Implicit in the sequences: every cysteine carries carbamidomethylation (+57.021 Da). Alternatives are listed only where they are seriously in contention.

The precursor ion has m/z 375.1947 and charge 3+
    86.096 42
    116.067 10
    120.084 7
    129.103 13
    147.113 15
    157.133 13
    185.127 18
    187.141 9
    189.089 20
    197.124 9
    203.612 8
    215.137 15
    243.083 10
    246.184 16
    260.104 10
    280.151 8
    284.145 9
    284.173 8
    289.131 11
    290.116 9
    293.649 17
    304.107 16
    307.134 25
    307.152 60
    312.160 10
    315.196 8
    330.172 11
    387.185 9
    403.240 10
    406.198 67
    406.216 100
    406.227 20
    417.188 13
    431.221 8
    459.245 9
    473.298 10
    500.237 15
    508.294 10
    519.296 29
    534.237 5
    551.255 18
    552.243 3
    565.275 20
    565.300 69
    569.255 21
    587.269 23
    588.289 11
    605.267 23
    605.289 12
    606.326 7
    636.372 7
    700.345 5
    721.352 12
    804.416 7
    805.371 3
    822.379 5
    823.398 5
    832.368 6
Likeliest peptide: STLTDSLVCK
Estimated confidence: 0.90
Modified residues: only the fixed ones; Formula: C46H82N12O18S; Theoretical neutral mass: 1122.5591 Da; Precursor error: +2.8 ppm; Bond coverage: 6 of 9; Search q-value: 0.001; Protein: Elongation factor 2 (EEF2, P13639); Position in protein: 33-42; Observed mass: 1122.562 Da
Fragment ions: 147.113 y1, 406.216 y3, 203.612 y3^2, 519.296 y4, 606.326 y5, 721.352 y6, 189.089 b2, 605.267 b6, 129.103 y1-H2O, 289.131 y2-H2O, 290.116 y2-NH3, 805.371 y7-NH3, 459.245 y8-H2O^2, 500.237 b5-H2O, 587.269 b6-H2O, 700.345 b7-H2O, 86.096 imm. L/I

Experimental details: The sample was taken from Homo sapiens. Conditions of this sample: strain: induced pluripotent stem cell line 606A1, passage 46; material: cell lysate. Digestion protease: trypsin. The experiment used TripleTOF 5600 as its mass spectrometer.